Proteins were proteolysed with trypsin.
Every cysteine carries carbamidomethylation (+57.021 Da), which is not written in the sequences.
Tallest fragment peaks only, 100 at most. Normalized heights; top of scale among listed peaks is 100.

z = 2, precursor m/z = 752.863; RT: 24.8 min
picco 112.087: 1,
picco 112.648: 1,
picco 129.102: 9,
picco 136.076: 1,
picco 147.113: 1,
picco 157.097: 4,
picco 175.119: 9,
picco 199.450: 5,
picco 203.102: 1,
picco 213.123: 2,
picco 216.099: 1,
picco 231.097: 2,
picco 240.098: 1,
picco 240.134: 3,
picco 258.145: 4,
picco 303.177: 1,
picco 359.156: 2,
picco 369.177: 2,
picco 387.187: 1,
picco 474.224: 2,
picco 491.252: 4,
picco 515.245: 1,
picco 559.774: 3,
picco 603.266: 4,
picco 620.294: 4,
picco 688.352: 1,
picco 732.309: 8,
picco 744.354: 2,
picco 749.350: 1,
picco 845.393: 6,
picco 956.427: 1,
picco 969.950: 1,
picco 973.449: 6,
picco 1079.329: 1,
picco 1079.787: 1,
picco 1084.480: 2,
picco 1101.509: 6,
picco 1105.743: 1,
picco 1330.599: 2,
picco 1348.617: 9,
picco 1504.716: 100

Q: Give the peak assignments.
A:
1504.716 → precursor
175.119 → y_1
1348.617 → y_10
129.102 → a_2
732.309 → y_5-17
973.449 → y_7-17
1101.509 → y_8-17
845.393 → y_6-17
258.145 → b_3
491.252 → y_3
620.294 → y_4
157.097 → b_2
603.266 → y_4-17
559.774 → y_8(2+)
240.134 → b_3-18
1330.599 → b_11
744.354 → precursor-17(2+)
369.177 → b_4-18
474.224 → y_3-17
231.097 → int TE
359.156 → int TEQ
387.187 → b_4
203.102 → int TE-28
112.087 → Imm-R-17
515.245 → b_5

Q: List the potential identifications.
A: GVTEQQIEECRR
Est. probability: 99%
Alternatives: none found

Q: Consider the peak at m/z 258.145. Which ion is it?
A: m/z 258.145 is due to b_3, that is, the first 3 residues (GVT), charge 1+.

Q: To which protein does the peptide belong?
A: Putative alpha-actinin (A0A3Q0KE94), residues 748 to 759.